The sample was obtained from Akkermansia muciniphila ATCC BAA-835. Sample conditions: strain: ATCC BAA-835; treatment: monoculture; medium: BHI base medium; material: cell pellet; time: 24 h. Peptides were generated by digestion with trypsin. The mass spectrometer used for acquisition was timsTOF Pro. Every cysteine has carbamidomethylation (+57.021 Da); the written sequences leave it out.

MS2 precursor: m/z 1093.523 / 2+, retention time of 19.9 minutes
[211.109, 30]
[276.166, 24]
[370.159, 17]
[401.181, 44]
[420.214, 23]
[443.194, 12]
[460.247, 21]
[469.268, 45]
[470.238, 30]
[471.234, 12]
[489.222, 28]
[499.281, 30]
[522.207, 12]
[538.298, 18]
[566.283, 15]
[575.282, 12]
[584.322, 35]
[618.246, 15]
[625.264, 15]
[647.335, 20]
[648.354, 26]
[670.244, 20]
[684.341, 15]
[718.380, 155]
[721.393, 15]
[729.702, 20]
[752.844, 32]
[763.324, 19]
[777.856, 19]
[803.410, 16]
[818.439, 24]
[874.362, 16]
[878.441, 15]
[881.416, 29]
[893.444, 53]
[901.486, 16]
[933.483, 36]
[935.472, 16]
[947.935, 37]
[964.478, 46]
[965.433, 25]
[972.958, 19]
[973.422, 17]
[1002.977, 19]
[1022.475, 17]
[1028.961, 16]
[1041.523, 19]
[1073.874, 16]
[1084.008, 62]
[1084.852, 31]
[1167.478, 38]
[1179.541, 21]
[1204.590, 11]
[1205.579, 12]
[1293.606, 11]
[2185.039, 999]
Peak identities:
y2 276.17
y4 420.21
y6 647.34
y7 718.38
y12 1293.61
y17++ 972.96
b4 469.27
b7 893.44
b5-NH3 566.28
Call: LQNLNYFDM(ox)VDVAQVGSTR [80%]